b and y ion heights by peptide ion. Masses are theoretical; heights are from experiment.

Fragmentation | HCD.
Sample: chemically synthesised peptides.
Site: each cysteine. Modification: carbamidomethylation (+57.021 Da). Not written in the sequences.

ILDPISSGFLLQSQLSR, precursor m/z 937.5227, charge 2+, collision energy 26
• <175.119, 6> y1
• <227.175, 13> b2
• <262.151, 11> y2
• <342.202, 28> b3
• <375.235, 11> y3
• <439.255, 18> b4
• <503.294, 7> y4
• <552.339, 10> b5
• <590.326, 31> y5
• <639.371, 10> b6
• <718.384, 33> y6
• <718.399, 33> y13^2
• <726.403, 7> b7
• <766.925, 100> y14^2
• <824.439, 16> y15^2
• <831.468, 34> y7
• <930.493, 15> b9
• <944.552, 29> y8
• <1043.577, 11> b10
• <1091.621, 16> y9
• <1148.642, 34> y10
• <1156.661, 4> b11
• <1235.674, 39> y11
• <1322.706, 78> y12
• <1435.790, 6> y13
• <1532.843, 27> y14
• <1647.870, 14> y15

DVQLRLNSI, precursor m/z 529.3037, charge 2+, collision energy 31
• <132.102, 26> y1
• <215.103, 28> b2
• <219.134, 33> y2
• <343.161, 11> b3
• <602.362, 29> y5
• <612.346, 19> b5
• <715.446, 65> y6
• <725.430, 8> b6
• <839.473, 34> b7
• <843.505, 100> y7
• <926.505, 16> b8

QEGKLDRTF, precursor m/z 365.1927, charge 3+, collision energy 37
• <166.086, 16> y1
• <267.134, 11> y2
• <315.130, 1> b3
• <390.224, 4> y6^2
• <414.222, 3> b7^2
• <418.735, 2> y7^2
• <423.235, 49> y3
• <464.746, 2> b8^2
• <538.262, 91> y4
• <651.346, 100> y5
• <779.441, 3> y6
• <836.462, 3> y7

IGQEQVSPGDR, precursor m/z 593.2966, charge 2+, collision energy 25
• <171.113, 3> b2
• <175.119, 5> y1
• <290.146, 1> y2
• <299.171, 21> b3
• <347.167, 2> y3
• <379.693, 1> y7^2
• <428.214, 17> b4
• <444.215, 58> y8^2
• <444.220, 58> y4
• <508.244, 21> y9^2
• <531.252, 100> y5
• <536.755, 13> y10^2
• <556.273, 15> b5
• <630.321, 47> y6
• <655.341, 26> b6
• <742.373, 13> b7
• <758.379, 36> y7
• <839.426, 1> b8
• <887.422, 33> y8
• <896.447, 1> b9
• <1011.474, 2> b10
• <1015.480, 2> y9
• <1072.502, 13> y10

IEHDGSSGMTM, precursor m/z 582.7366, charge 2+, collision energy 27
• <150.058, 54> y1
• <243.134, 4> b2
• <251.106, 94> y2
• <380.193, 8> b3
• <382.146, 2> y3
• <392.167, 1> b8^2
• <457.687, 4> b9^2
• <495.220, 5> b4
• <508.211, 26> b10^2
• <552.241, 2> b5
• <639.273, 9> b6
• <726.305, 7> b7
• <783.327, 46> b8
• <914.367, 100> b9
• <1015.415, 33> b10

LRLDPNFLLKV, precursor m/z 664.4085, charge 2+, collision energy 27
• <246.181, 39> y2
• <270.192, 1> b2
• <355.203, 2> b6^2
• <359.265, 11> y3
• <428.737, 20> b7^2
• <472.349, 2> y4
• <485.279, 13> b8^2
• <498.303, 41> b4
• <541.821, 5> b9^2
• <595.356, 1> b5
• <709.399, 11> b6
• <830.513, 24> y7
• <856.468, 36> b7
• <969.552, 55> b8
• <1058.625, 2> y9
• <1082.636, 100> b9
• <1210.731, 1> b10

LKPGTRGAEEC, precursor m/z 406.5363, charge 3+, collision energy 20
• <179.048, 100> y1
• <242.186, 54> b2
• <308.091, 5> y2
• <327.208, 1> b6^2
• <391.238, 7> b8^2
• <455.759, 32> b9^2
• <488.711, 36> y9^2
• <520.280, 94> b10^2
• <552.759, 2> y10^2
• <879.362, 1> y8

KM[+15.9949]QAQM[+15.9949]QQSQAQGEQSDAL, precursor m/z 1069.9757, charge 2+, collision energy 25
• <203.139, 4> y2
• <276.138, 11> b2
• <404.196, 11> b3
• <405.198, 5> y4
• <475.233, 19> b4
• <533.257, 44> y5
• <603.292, 21> b5
• <646.790, 4> b11^2
• <662.299, 7> y6
• <710.819, 13> b12^2
• <719.321, 49> y7
• <739.330, 5> b13^2
• <750.327, 23> b6
• <803.851, 23> b14^2
• <847.379, 53> y8
• <867.880, 72> b15^2
• <878.386, 22> b7
• <911.396, 36> b16^2
• <918.416, 51> y9
• <968.910, 85> b17^2
• <1004.428, 100> b18^2
• <1006.444, 55> b8
• <1046.475, 15> y10
• <1093.476, 22> b9
• <1133.507, 20> y11
• <1221.535, 38> b10
• <1261.566, 9> y12
• <1292.572, 32> b11
• <1389.624, 6> y13
• <1420.631, 30> b12
• <1477.652, 3> b13
• <1606.695, 3> b14

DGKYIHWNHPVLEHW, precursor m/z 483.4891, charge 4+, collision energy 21
• <205.097, 61> y1
• <357.682, 15> b6^2
• <384.518, 9> b9^3
• <390.706, 100> y6^2
• <449.891, 11> b11^3
• <450.722, 4> b7^2
• <452.220, 4> y10^3
• <459.235, 2> y7^2
• <489.914, 2> y11^3
• <507.743, 3> b8^2
• <516.257, 4> y8^2
• <530.600, 3> b13^3
• <544.269, 6> y12^3
• <576.273, 94> b9^2
• <576.286, 94> b14^3
• <584.283, 17> y4
• <586.967, 6> y13^3
• <605.974, 6> y14^3
• <609.296, 19> y9^2
• <677.826, 4> y10^2
• <683.351, 3> y5
• <714.357, 3> b6
• <730.875, 3> b12^2
• <780.404, 5> y6
• <795.397, 19> b13^2

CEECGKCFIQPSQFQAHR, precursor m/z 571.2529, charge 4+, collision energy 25
• <175.119, 14> y1
• <290.081, 34> b2
• <312.178, 5> y2
• <329.675, 22> y5^2
• <383.215, 33> y3
• <419.123, 22> b3
• <462.654, 8> b7^2
• <485.746, 100> y8^2
• <511.274, 32> y4
• <536.188, 28> b8^2
• <549.776, 16> y9^2
• <592.730, 31> b9^2
• <606.318, 21> y10^2
• <621.963, 24> y15^3
• <656.760, 33> b10^2
• <658.342, 48> y5
• <664.977, 44> y16^3
• <679.852, 16> y11^2
• <707.991, 13> y17^3
• <759.867, 14> y12^2
• <764.270, 8> b6
• <786.401, 29> y6
• <873.433, 15> y7
• <970.485, 50> y8
• <1071.369, 18> b8
• <1184.453, 7> b9
• <1312.512, 7> b10

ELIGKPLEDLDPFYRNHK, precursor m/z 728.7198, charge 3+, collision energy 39
• <147.113, 14> y1
• <243.134, 51> b2
• <284.172, 7> y2
• <356.218, 2> b3
• <398.215, 6> y3
• <413.239, 2> b4
• <432.727, 2> y6^2
• <481.254, 22> y7^2
• <554.316, 6> y4
• <638.387, 1> b6
• <717.379, 15> y5
• <822.412, 6> y13^2
• <864.448, 13> y6
• <886.460, 1> y14^2
• <961.500, 100> y7
• <995.541, 2> b9
• <1076.527, 7> y8
• <1189.611, 4> y9
• <1304.638, 3> y10
• <1433.681, 4> y11
• <1546.765, 1> y12
• <1643.818, 2> y13